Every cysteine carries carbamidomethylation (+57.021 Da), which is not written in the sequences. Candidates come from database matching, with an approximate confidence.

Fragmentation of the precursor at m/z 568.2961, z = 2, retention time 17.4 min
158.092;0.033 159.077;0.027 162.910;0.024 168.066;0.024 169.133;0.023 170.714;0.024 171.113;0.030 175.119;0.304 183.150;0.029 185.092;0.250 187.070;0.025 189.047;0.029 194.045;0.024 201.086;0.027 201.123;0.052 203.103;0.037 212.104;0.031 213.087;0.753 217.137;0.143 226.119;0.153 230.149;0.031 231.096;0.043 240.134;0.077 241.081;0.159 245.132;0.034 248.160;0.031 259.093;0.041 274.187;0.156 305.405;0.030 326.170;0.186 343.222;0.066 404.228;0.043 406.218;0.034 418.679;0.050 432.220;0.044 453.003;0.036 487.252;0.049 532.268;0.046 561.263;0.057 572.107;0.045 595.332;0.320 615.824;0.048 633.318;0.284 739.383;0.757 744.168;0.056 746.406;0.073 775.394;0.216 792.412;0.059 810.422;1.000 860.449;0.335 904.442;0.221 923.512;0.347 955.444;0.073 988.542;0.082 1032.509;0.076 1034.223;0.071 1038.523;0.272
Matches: {"PDIAGSPSHVR": "99%"}
Elemental formula: C48H78N16O16
Precursor mass error: -0.5 ppm
Cleavages seen: 7 of 10
Termini: one end was not made by the enzyme
Peak labels:
175.12  y1
274.19  y2
595.33  y5
739.38  y7
810.42  y8
923.51  y9
1038.52  y10
213.09  b2
326.17  b3
158.09  y1-NH3
792.41  y8-H2O
185.09  a2

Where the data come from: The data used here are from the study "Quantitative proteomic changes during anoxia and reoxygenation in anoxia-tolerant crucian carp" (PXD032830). The study asks how the proteome of the anoxia-tolerant crucian carp responds to anoxia and reoxygenation. Brain, heart and liver from fish kept in normoxia, five days of anoxia, or five days of anoxia plus one day of reoxygenation (six fish per group) were analysed by label-free proteomics. Recorded for this sample: organism: Carassius carassius. Protease: trypsin. Mass spectrometer: Q Exactive.